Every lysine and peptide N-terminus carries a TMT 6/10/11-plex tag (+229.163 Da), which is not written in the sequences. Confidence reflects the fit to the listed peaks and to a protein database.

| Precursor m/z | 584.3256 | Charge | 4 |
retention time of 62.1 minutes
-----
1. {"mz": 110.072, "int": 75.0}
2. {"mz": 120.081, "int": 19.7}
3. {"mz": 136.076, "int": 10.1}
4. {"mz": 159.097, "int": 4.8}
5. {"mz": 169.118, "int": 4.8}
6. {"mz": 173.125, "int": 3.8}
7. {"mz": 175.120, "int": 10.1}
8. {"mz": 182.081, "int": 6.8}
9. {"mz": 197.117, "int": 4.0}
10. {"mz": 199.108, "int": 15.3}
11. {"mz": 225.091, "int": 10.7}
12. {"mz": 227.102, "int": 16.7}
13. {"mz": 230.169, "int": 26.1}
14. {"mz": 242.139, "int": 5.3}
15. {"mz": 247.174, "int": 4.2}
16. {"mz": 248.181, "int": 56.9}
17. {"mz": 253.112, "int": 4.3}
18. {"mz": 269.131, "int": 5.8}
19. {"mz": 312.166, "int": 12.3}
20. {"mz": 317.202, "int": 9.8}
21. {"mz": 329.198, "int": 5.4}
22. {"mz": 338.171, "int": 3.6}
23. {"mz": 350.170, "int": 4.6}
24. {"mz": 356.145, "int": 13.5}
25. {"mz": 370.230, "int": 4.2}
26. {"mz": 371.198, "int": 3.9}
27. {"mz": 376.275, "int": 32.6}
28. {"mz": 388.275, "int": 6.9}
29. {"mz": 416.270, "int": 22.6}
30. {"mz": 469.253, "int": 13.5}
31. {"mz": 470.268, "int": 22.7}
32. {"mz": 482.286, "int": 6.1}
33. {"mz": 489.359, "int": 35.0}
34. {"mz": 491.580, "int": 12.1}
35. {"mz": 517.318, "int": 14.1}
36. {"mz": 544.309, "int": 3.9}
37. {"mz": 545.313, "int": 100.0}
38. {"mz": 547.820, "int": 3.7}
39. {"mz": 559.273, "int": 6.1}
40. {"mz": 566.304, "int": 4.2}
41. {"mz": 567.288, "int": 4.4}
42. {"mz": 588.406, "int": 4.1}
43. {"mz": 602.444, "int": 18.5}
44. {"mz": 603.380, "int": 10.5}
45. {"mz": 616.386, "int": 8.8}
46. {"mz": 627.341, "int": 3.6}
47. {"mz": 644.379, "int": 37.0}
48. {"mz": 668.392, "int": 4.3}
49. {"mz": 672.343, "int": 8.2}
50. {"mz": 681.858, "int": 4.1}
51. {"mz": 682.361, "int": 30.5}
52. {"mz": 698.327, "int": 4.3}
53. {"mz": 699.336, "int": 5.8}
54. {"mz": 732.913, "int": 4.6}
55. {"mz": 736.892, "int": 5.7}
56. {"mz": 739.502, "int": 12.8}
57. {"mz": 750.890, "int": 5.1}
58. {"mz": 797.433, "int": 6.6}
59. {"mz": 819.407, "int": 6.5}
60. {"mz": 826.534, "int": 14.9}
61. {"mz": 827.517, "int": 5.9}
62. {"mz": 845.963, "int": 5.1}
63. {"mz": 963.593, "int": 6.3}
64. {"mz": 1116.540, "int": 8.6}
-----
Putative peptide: SVEVPEELQMHSHLLK
Confidence in the match: secure, 99%
Other contenders: n/a
Mods: only the fixed ones
Calculated monoisotopic mass: 2333.2819 Da
Mass error: -3.7 ppm
Intensity explained: 59%
Backbone bonds with an ion: 14 of 15
Observed mass: 2333.273 Da
Marked peaks: 545.313: b3; 110.072: immonium H; 644.379: b4; 489.359: y2; 376.275: y1; 230.169: cleaved tag; 416.270: b2; 602.444: y3; 227.102: internal-PE; 199.108: internal-PE-CO; 826.534: y5; 517.318: a3; 356.145: internal-PEE; 739.502: y4; 317.202: b1; 616.386: a4; 388.275: a2; 797.433: y11++; 963.593: y6; 845.963: y12++; 732.913: y10++; 668.392: y9++; 247.174: y4+++; 371.198: internal-ELQ; 547.820: y7++

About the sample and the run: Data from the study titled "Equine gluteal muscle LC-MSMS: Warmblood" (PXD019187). Organism: Equus caballus. The study asks which molecular changes drive myofibrillar myopathy (MFM) in Warmblood horses. Gluteus medius biopsies from 5 MFM and 4 control Warmblood horses were profiled by TMT10 quantitative proteomics alongside a separate mRNA-seq dataset. Sample details: strain: Warmblood; material: gluteus medius muscle; mixed groups: myofibrillar myopathy and control horses in one TMT10 set; extract: RIPA buffer protein extract, tryptic peptides. Proteins were digested with trypsin. The spectra were recorded on Q Exactive HF.